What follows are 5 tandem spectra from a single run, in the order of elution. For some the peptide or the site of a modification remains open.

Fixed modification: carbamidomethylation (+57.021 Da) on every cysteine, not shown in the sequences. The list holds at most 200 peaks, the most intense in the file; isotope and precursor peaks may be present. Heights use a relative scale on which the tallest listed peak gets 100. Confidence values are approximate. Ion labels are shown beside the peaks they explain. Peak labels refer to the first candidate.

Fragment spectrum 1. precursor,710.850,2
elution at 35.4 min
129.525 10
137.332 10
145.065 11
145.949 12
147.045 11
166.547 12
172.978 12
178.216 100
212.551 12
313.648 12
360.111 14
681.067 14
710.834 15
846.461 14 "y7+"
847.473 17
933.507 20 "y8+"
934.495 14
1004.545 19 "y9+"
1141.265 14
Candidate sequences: {"EGTEASASK[GG]GLEK": "possible, 55%", "EGTEASASKGLEK[GG]": "unlikely, 30%"}
These differ only in where the modification sits.

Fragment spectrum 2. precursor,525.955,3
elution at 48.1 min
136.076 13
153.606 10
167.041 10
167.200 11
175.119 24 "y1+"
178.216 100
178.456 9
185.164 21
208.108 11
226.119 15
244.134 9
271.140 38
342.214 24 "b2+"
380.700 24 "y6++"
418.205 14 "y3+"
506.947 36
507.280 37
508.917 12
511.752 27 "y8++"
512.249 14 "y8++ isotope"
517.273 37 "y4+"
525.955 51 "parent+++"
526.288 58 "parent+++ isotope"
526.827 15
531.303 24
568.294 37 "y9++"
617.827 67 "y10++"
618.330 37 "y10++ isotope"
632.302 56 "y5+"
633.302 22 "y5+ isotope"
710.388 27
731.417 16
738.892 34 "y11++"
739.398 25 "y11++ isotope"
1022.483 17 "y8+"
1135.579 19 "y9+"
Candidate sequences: {"VK[GG]VLFDKDVNER": "confident, 99%"}
PTMs: a diglycine remnant of ubiquitin on K2 | Share of listed intensity explained: 59% | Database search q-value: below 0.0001

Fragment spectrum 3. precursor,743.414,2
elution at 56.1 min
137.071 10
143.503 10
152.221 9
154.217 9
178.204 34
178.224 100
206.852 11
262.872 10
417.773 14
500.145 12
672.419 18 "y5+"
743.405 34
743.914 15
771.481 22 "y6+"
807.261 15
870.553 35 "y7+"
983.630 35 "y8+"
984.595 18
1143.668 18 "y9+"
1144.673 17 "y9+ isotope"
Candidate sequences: {"SPSACLVVGK[GG]VVR": "probable, 90%"}
PTMs: a diglycine remnant of ubiquitin on K10 | Share of listed intensity explained: 32% | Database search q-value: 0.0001

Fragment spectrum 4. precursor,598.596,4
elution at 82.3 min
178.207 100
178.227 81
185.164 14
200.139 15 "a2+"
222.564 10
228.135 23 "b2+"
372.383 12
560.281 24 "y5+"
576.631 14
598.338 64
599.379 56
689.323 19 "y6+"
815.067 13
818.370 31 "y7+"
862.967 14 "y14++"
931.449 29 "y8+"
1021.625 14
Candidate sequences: {"LNLVVKPLEK[GG]VLLEEGEAQR": "likely, 75%", "LNLVVK[GG]PLEKVLLEEGEAQR": "unlikely, 15%"}
These differ only in where the modification sits.

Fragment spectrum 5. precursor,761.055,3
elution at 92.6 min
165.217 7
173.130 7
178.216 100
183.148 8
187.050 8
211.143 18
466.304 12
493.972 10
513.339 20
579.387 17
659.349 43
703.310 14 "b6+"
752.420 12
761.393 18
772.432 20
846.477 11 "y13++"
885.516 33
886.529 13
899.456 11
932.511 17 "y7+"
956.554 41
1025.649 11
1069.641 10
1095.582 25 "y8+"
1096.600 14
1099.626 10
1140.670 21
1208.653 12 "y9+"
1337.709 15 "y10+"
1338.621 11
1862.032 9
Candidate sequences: {"NM[Oxidation]AEQIIQEIYSQIQSK[GG]K": "possible, 60%", "NM[Oxidation]AEQIIQEIYSQIQSKK[GG]": "unlikely, 30%"}
These differ only in where the modification sits.

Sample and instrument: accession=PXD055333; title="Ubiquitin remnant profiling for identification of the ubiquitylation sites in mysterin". Organism: Homo sapiens. Experimental condition: strain: HEK293T; material: cells; genotype: mysterin RING finger mutant (H4014N) overexpression; extract: K-ε-GG ubiquitin remnant peptide enrichment. The sample was digested using trypsin. Fragment spectra were generated by HCD and measured on Orbitrap Fusion Lumos.